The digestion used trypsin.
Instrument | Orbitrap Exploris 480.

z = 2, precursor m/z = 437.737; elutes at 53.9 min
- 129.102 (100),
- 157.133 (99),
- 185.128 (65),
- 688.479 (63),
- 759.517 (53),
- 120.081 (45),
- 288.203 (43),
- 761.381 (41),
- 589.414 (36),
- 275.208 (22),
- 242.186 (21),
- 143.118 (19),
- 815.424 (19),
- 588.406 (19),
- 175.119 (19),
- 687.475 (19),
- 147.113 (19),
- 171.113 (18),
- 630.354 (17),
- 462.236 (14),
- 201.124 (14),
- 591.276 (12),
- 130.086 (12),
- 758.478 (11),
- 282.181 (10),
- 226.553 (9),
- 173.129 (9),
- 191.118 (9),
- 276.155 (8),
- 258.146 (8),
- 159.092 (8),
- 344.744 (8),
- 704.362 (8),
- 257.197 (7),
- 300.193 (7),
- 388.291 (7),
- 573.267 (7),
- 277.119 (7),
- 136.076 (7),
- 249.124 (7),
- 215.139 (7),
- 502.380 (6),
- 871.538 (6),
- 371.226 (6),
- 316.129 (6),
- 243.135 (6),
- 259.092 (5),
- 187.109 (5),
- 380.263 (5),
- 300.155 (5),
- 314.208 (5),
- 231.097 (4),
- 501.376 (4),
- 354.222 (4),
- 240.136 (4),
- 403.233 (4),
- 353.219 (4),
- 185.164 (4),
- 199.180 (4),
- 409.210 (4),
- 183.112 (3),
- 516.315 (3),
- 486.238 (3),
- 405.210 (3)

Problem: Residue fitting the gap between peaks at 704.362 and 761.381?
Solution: The spacing of 57.019 matches glycine (G), whose residue mass is 57.021.

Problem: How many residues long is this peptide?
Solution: Residue count: 7.

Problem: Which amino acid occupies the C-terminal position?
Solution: Lysine (K)

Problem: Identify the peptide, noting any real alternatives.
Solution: LGIEWEK (99%)

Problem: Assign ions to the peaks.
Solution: 129.102 is y1-18 | 130.086 is y1-17 | 143.118 is a2 | 147.113 is y1 | 159.092 is immonium W | 171.113 is b2 | 258.146 is y2-18 | 276.155 is y2 | 462.236 is y3 | 573.267 is y4-18 | 591.276 is y4 | 704.362 is y5 | 761.381 is y6
Looks chimeric with: ALEELKNIDIR (3+, m/z 438.59): 175.119 is y1 | 185.128 is b2 | 288.203 is y2 | 403.233 is y3 | 516.315 is y4 | 630.354 is y5 | 871.538 is y7